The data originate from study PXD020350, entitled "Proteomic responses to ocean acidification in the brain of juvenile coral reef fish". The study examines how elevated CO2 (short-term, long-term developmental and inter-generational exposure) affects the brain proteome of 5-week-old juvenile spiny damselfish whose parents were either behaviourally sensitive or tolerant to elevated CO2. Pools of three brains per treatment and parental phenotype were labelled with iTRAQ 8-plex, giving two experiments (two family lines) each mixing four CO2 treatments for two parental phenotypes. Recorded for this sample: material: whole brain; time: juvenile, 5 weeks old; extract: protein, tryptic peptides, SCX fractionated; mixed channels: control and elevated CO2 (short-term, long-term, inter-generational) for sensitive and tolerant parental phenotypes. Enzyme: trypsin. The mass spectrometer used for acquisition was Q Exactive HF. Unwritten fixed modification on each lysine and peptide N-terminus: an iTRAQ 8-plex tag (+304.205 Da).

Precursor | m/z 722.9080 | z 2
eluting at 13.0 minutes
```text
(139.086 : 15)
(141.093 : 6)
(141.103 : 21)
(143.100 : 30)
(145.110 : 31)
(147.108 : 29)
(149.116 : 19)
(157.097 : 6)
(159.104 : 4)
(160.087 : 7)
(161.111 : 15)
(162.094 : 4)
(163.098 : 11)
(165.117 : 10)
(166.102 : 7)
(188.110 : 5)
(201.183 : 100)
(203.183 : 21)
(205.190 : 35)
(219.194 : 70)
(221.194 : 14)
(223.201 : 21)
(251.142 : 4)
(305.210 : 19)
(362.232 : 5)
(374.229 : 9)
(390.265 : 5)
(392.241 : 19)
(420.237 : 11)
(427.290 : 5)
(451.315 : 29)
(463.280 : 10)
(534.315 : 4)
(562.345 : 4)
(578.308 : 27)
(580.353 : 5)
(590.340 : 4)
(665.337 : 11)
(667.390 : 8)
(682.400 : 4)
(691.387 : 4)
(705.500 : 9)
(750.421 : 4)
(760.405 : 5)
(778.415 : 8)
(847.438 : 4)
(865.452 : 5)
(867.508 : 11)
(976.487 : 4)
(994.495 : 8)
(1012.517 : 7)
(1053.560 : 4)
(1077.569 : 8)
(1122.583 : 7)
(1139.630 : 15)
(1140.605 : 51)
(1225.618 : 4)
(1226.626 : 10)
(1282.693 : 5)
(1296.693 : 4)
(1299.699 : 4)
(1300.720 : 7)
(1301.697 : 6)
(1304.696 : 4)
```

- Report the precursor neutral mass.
  Multiplying (m/z − 1.00728) by 2 gives a neutral mass of 1443.801 Da.

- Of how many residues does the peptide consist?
  Peptide length = 8 residues.

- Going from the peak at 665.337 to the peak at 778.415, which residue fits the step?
  Observed difference: 113.078. Matching residue: leucine or isoleucine (L/I). Residue mass: 113.084.

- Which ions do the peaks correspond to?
  305.210 is intact tag, 392.241 is b1, 451.315 is y1, 463.280 is b2, 562.345 is y2-H2O, 578.308 is b3, 580.353 is y2, 665.337 is b4, 667.390 is y3, 750.421 is a5, 760.405 is b5-H2O, 778.415 is b5, 847.438 is b6-H2O, 865.452 is b6, 867.508 is y5, 976.487 is b7-H2O, 994.495 is b7, 1053.560 is y7

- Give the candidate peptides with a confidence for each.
  SADSLSEK 99%